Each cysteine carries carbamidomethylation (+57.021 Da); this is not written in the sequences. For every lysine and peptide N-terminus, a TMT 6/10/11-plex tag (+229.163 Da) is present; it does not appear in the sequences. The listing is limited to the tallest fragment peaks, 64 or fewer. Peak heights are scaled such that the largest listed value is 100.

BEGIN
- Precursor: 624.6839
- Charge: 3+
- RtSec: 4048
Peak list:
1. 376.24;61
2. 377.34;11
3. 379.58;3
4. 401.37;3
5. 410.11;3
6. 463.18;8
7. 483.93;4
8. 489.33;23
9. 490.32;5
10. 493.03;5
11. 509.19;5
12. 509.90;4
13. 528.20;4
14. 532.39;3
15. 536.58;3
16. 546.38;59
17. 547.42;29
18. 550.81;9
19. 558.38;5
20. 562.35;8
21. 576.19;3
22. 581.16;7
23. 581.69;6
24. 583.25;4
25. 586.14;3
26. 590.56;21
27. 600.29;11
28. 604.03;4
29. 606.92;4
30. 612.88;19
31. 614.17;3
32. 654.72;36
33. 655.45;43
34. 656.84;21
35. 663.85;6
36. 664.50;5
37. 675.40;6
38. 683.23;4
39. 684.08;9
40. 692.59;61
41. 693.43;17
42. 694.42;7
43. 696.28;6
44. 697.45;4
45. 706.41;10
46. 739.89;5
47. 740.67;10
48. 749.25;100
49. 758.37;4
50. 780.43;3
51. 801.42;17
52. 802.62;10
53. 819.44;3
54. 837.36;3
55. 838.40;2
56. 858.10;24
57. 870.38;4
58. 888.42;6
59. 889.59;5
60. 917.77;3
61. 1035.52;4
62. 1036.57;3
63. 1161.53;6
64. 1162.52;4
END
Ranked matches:
* AQGTDVSFGSFGLK, probability 99%
Chemical formula: C79[13C]8H136N18[15N]2O25 | Calculated monoisotopic mass: 1871.0195 Da | Precursor error: +5.6 ppm | Matched intensity: 58% | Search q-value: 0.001 | Neutral mass: 1871.030 Da | Order not shown by the fragments: A1-V6
Interpreted peaks: {"749.25": "b(13)++", "376.24": "y(1)", "692.59": "b(12)++", "546.38": "y(3)", "654.72": "b(11)-H2O++", "489.33": "y(2)", "590.56": "b(10)++", "801.42": "b(6)", "693.43": "y(4)", "377.34": "y(1) M+1", "694.42": "y(4) M+1", "1161.53": "b(10)-H2O", "675.40": "y(4)-H2O", "663.85": "b(11)++", "888.42": "b(7)", "490.32": "y(2) M+1", "1035.52": "b(8)", "780.43": "y(5)", "1036.57": "b(8) M+1", "819.44": "y(6)-H2O"}

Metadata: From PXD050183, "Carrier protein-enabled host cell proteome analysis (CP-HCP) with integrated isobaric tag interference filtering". Sampled organism(s): Escherichia coli. Recorded for this sample: strain: DH5-alpha; material: cell lysate digest; medium: LB broth. The peptides come from proteins digested with trypsin. Fragmentation was carried out by CID, with Orbitrap Fusion as the instrument. Low-resolution MS/MS; allow 0.5 m/z on fragment masses.